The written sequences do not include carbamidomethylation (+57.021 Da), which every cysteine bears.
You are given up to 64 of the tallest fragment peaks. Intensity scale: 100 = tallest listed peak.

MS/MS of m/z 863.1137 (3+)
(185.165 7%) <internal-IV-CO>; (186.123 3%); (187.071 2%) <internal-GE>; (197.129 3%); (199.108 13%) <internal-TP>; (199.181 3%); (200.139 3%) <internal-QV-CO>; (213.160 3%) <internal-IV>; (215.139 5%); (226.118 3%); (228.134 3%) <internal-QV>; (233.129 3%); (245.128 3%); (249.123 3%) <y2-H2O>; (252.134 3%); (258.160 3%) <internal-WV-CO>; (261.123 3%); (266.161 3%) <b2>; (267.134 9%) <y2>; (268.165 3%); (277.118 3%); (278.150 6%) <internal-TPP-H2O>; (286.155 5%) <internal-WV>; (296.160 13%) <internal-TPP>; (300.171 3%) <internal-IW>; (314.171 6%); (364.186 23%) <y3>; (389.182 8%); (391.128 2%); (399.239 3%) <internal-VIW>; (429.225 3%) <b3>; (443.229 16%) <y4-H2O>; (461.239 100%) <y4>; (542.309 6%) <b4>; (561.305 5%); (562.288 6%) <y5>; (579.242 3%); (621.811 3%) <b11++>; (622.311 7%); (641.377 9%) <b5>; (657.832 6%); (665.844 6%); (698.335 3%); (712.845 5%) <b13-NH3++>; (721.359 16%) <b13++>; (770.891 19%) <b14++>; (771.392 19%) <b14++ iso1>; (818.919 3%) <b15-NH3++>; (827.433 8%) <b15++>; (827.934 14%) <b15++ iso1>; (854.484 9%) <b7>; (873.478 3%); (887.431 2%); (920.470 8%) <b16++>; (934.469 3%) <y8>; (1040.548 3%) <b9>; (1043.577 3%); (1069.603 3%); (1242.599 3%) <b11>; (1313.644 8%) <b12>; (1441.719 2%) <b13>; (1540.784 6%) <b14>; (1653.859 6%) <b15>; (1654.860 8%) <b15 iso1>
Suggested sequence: KHYIVNVGESDAQVIWVSTPPTF
Probability: 99%
Precursor mass error: +2.9 ppm; Bond coverage: 16 of 22; Protein match: Cupin 2 conserved barrel domain protein (Cthe_0751, A3DDF7); Location: 157-179; Protein's organism: Acetivibrio thermocellus; Precursor neutral mass: 2586.319 Da; Stretches of unproven order: K1-H2, N6-V7, G8-E9, S10-D11, V17-S18, T22-F23

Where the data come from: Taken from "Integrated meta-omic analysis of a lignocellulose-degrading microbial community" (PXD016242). Recorded for this sample: organism: SEM1b microbial consortium (Ruminiclostridium thermocellum, Coprothermobacter proteolyticus, Methanothermobacter thermautotrophicus and others); material: cells from culture; medium: spruce cellulose medium; time: 13 h. Digest: trypsin. The spectra come from Q Exactive, and fragmentation was by HCD.